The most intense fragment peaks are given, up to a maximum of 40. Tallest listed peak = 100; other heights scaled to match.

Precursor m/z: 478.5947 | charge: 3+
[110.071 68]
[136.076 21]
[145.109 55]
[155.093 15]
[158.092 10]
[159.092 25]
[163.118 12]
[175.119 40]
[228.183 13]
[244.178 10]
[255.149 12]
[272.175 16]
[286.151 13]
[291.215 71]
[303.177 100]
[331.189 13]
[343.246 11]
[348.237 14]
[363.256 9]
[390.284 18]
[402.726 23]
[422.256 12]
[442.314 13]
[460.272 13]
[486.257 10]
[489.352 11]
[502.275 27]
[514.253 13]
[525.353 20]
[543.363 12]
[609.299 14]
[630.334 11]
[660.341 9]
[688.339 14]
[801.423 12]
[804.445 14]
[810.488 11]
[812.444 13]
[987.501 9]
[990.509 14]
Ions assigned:
ion	m/z
intact tag	145.11
y1-NH3	158.09
imm(W)	159.09
y1	175.12
y2-NH3	286.15
y2	303.18
b1	331.19
y6²⁺	402.73
internal DGGK[iTRAQ4plex]	502.28
b4	630.33
y6	804.45
y8	990.51
Interpretation: [iTRAQ4plex]-WLADGGK[iTRAQ4plex]DQR (99%)
Chemical formula: C57[13C]6H100N18[15N]2O18 | Calculated mass: 1432.7666 Da | Mass error: -3.0 ppm | Intensity explained: 42% | Bond coverage: 5 of 9 | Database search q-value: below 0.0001 | Protein: Membrane metallo-endopeptidase-like 1 (Mmel1, Q9JLI3) | Protein positions: 680-689

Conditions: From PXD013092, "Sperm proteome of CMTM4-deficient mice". Sample from Mus musculus. Sample details: material: sperm; itraq mix: Cmtm4 knockout and wild type. The proteins had been digested by trypsin. Measured on Q Exactive.